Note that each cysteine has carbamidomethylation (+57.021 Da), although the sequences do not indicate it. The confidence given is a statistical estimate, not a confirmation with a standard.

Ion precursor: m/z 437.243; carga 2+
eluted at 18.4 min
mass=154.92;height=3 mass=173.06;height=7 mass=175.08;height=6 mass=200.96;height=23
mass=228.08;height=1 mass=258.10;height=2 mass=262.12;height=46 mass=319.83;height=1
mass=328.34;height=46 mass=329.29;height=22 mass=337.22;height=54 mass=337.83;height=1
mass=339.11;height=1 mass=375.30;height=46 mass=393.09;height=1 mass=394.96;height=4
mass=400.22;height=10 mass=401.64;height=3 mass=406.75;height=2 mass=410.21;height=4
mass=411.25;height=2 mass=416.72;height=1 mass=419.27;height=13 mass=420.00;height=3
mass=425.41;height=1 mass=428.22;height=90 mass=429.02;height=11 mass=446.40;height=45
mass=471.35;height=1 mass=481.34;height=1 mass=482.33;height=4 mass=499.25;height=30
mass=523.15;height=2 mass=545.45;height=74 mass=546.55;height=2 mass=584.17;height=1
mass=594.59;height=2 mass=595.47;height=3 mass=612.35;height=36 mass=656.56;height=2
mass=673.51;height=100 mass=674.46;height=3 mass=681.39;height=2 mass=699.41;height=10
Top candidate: AEQVALSR
Estimated confidence: confident, 99%
Competing matches: none
Modified residues: none | Elemental formula: C36H64N12O13 | Bond coverage: 6 of 7 | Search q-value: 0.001 | Protein: Glucose-6-phosphate 1-dehydrogenase (G6PD, P11413) | Position in protein: 2-9 | Organism: Homo sapiens | Measured neutral mass: 872.471 Da | Residues whose order the peaks leave open: A1-E2
Peak labels: 673.51 -> y6; 545.45 -> y5; 337.22 -> y6^2+; 375.30 -> y3; 262.12 -> y2; 446.40 -> y4; 612.35 -> b6; 499.25 -> b5; 200.96 -> b2; 699.41 -> b7; 400.22 -> a4; 173.06 -> a2; 175.08 -> y1; 410.21 -> b4-H2O; 482.33 -> b5-NH3; 674.46 -> y6 13C; 595.47 -> b6-NH3; 546.55 -> y5 13C

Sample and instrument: In terms of species, the sample is from Homo sapiens. Sample conditions: genotype: G6PD site-specific acetyl-lysine K403; extract: in-gel trypsin digest of G6PD band. The protease here was trypsin. Fragmentation by CID; spectra measured on LTQ Orbitrap. Fragment masses are of low resolution, good to about 0.5 m/z.